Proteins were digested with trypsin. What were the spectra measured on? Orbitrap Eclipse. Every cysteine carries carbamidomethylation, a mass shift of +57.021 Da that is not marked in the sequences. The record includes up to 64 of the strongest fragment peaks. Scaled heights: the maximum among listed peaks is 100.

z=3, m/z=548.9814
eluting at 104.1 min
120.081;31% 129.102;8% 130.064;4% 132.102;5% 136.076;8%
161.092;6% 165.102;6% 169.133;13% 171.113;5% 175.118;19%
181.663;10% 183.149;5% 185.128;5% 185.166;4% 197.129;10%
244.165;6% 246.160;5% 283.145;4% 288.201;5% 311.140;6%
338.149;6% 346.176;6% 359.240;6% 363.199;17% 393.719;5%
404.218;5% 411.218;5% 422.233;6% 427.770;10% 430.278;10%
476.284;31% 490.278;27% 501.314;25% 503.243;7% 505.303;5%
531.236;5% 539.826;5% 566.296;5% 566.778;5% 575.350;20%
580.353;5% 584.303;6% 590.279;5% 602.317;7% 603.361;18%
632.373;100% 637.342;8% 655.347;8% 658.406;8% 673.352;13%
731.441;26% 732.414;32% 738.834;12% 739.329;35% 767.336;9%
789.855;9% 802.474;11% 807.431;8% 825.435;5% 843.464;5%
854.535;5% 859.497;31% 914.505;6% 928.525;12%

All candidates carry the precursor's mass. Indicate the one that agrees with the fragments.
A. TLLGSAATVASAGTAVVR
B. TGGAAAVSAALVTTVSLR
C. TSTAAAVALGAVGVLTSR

C. Matched b and y ion counts: 1 for A, 3 for B and 13 for C.

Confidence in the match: confident, 99%
Assignments:
a2	161.092
internal AV	171.113
y1	175.118
internal AL	185.128
y3-NH3	346.176
y3	363.199
y4	476.284
b6	503.243
y5	575.350
b7-H2O	584.303
b7	602.317
y6	632.373
b8-H2O	655.347
b8	673.352
y7	731.441
y8	802.474
b10-H2O	825.435
b10	843.464
y9	859.497
b11	914.505